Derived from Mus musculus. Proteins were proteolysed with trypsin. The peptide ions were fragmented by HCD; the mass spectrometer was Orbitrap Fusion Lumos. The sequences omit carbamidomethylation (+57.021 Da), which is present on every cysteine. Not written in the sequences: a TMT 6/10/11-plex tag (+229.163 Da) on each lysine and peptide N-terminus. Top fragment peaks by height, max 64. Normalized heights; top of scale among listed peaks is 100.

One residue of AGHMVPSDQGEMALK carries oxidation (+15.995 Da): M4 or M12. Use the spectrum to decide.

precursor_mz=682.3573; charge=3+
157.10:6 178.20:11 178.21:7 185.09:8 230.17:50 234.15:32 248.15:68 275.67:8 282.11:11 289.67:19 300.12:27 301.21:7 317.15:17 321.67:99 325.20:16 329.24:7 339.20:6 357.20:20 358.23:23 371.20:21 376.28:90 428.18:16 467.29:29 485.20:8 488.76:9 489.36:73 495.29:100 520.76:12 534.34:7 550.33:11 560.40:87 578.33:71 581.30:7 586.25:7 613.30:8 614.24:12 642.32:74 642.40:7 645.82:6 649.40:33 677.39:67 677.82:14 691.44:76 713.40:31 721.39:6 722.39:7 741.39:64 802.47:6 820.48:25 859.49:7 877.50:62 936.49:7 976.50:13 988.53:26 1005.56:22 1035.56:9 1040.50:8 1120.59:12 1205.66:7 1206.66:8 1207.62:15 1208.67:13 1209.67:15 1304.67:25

The modification sits at M4, so the peptide is AGHM[+15.9949]VPSDQGEMALK. ion(s): b4^2 at 321.67, b4 at 642.32 and y4 at 691.44 | fits: M4 | does not fit: M12.

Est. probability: 99%
Peaks accounted for: 495.29 b3 | 321.67 b4^2 | 376.28 y1 | 560.40 y3 | 691.44 y4 | 642.32 b4 | 489.36 y2 | 578.33 b4-64 | 248.15 b3^2 | 677.39 b5-64 | 741.39 b5 | 877.50 y6 | 230.17 whole tag | 713.40 a5 | 467.29 a3 | 300.12 int PSD | 988.53 y7-17 | 1304.67 y10 | 820.48 y5 | 358.23 b2 | 1005.56 y7 | 371.20 b5^2 | 428.18 int PSDQ | 1207.62 y9 | 677.82 b11^2 | 976.50 b8-64 | 520.76 b8^2 | 1120.59 y8 | 614.24 int PSDQGE | 282.11 int PSD-18 | 185.09 int PS | 1040.50 b8 | 613.30 b10^2 | 485.20 int PSDQG | 301.21 b1 | 859.49 y6-18 | 157.10 int PS-28 | 802.47 y5-18